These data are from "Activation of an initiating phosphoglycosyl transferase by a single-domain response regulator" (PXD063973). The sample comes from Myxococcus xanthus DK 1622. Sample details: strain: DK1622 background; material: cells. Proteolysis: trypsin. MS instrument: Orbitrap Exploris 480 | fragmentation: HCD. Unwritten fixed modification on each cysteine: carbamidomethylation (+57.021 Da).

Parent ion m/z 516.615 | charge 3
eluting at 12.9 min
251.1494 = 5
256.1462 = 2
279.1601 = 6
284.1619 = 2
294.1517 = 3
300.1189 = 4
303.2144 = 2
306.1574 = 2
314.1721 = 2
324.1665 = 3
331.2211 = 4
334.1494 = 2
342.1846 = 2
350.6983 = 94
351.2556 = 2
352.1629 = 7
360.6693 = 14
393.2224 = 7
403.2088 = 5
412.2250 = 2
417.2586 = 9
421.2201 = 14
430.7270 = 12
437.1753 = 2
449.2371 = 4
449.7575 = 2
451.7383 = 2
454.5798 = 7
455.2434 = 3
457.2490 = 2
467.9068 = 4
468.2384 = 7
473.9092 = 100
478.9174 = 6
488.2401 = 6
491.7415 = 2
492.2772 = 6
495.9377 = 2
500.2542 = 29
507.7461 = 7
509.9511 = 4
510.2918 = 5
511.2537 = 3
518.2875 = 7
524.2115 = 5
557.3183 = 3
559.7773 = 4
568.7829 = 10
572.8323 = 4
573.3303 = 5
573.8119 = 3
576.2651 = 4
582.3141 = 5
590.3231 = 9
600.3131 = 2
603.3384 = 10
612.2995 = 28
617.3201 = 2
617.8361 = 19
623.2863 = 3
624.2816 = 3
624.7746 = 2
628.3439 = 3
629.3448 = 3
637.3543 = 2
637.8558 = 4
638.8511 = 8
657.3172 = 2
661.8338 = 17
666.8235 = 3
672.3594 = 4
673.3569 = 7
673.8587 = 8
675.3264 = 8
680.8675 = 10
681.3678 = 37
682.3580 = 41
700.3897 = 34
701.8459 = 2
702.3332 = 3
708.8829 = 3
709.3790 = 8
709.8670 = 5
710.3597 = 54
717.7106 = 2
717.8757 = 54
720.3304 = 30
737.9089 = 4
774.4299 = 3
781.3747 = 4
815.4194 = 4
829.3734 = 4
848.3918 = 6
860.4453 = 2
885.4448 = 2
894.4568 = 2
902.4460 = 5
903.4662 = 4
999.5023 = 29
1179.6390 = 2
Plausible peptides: {"IAEAQHLVEPERR": "99%"}
Calculated monoisotopic mass: 1546.8216 Da
Intensity explained: 19%
Protein match: Adventurous gliding motility protein AgmK (agmK, Q1D2V1)
Location: 3706-3718
Neutral mass: 1546.823 Da
Stretches of unproven order: V8-E9, P10-E11
Peak assignments: 717.88: y12++; 682.36: y11++; 617.84: y10++; 673.86: y11-H2O++ isotope; 673.36: y11-H2O++; 393.22: y6++; 518.29: y8++; 478.92: y12+++; 279.16: y4++; 582.31: y9++; 331.22: y2; 455.24: y11+++; 557.32: y4; 708.88: y12-H2O++; 573.81: y9-NH3++; 314.17: b3; 412.23: y10+++; 449.76: y7++; 600.31: b11-H2O++
Probable second peptide in the scan: GAPVSHPSDPWNKR, charge 3, m/z 516.60; its peaks: 303.21: y2; 417.26: y3; 603.34: y4; 700.39: y5; 815.42: y6; 848.39: b9; 902.45: y7; 999.50: y8